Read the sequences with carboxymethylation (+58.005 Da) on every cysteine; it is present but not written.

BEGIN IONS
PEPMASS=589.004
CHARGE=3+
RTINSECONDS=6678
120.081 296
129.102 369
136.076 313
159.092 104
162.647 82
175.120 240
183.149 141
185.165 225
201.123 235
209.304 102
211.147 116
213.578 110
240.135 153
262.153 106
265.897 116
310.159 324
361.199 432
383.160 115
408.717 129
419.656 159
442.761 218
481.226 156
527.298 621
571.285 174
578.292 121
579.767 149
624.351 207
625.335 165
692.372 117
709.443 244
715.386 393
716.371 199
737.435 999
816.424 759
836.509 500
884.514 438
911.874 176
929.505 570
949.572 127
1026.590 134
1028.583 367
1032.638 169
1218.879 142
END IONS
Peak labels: imm. W at 159.092, y(1) at 175.120, int(PI-CO) at 183.149, int(PI) at 211.147, y(2) at 361.199, y(4)(2+) at 408.717, b(4) at 527.298, b(5) at 624.351, a(6) at 709.443, b(6) at 737.435, y(4) at 816.424, b(7) at 836.509, y(5) at 929.505, y(6) at 1028.583, b(9)-H2O at 1032.638
Plausible peptides: {"RLQEPIVLTK(+226.08)WR": 0.90}
Chemical formula: C81H133N23O19S; Monoisotopic mass: 1763.9869 Da; Explained intensity: 51%; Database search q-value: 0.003; Protein match: Rho GTPase-activating protein 12 (ARHGAP12, Q8IWW6); Location: 410-421; Organism: Homo sapiens; Neutral mass: 1763.990 Da

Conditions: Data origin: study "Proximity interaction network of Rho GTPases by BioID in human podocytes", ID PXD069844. The specimen is from Homo sapiens. Sample details: material: immortalized podocytes, streptavidin pulldown; treatment: BioID bait Rac1; genotype: nucleotide-free mutant. Protein digestion was performed with trypsin. Acquisition was done on Orbitrap Fusion.